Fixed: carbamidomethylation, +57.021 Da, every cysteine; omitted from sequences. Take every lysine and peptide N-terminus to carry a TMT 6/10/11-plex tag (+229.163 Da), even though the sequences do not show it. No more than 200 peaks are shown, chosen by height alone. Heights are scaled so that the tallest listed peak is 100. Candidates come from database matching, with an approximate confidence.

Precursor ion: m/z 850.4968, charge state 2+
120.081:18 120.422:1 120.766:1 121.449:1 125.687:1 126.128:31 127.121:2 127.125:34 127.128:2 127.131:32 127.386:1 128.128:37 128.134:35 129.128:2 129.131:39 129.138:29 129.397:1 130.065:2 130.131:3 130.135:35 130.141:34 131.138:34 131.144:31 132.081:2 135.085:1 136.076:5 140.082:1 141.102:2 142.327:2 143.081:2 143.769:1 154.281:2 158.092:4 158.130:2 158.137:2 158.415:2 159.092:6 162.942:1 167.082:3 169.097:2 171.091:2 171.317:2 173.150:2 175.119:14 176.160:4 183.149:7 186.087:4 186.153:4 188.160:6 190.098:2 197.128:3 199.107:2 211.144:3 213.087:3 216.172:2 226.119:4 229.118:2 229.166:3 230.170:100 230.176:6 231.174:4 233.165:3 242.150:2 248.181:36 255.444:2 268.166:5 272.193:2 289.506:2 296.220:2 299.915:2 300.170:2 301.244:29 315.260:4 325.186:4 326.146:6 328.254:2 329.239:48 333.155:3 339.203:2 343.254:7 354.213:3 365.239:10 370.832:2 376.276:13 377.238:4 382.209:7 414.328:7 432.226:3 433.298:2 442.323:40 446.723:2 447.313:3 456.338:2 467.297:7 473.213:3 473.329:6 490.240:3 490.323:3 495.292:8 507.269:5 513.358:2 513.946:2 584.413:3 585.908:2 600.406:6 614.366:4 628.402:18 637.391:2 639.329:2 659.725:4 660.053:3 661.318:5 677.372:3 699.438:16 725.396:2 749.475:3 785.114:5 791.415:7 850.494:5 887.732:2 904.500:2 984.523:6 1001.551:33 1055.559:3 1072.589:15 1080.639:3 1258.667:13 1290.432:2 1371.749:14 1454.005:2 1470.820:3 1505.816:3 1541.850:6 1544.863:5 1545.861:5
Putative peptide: VIWAPLGGGIFGQR
P(correct): 0.99
Calculated mass: 1698.9773 Da
Share of listed intensity explained: 75%
Protein: Rho GTPase activating protein 22 (Arhgap22, A0A8I6APD0)
Species: Rattus norvegicus
Measured neutral mass: 1698.979 Da
Order not fixed by the main ion series: F11-Q13
Identified fragments: F immonium 120.081 | reporter ion 126.128 | reporter ion 127.121 | reporter ion 127.125 | reporter ion 127.128 | reporter ion 127.131 | reporter ion 128.128 | reporter ion 128.134 | reporter ion 129.128 | reporter ion 129.131 | reporter ion 129.138 | reporter ion 130.131 | reporter ion 130.135 | reporter ion 130.141 | reporter ion 131.138 | reporter ion 131.144 | internal-AP-CO 141.102 | y1-NH3 158.092 | W immonium 159.092 | internal-AP 169.097 | y1 175.119 | internal-PL-CO 183.149 | internal-GQ 186.087 | internal-PL 211.144 | whole tag 230.170 | whole tag iso1 231.174 | internal-PLG 268.166 | internal-IW 300.170 | a1 301.244 | internal-PLGG 325.186 | b1 329.239 | internal-FGQ 333.155 | internal-APLG 339.203 | internal-PLGGG 382.209 | a2 414.328 | b2 442.323 | y4-NH3 490.240 | internal-PLGGGI 495.292 | y4 507.269 | a3 600.406 | b3 628.402 | y6 677.372 | b4 699.438 | y8 791.415 | precursor++ 850.494 | y9 904.500 | y10-NH3 984.523 | y10 1001.551 | y11-NH3 1055.559 | y11 1072.589 | b9 1080.639 | y12 1258.667 | y13 1371.749

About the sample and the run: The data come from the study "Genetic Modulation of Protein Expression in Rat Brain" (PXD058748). The sample was sourced from Rattus norvegicus. Conditions of this sample: material: whole brain. Protease: trypsin. Instrument used: Orbitrap Fusion. Fragmentation used: HCD.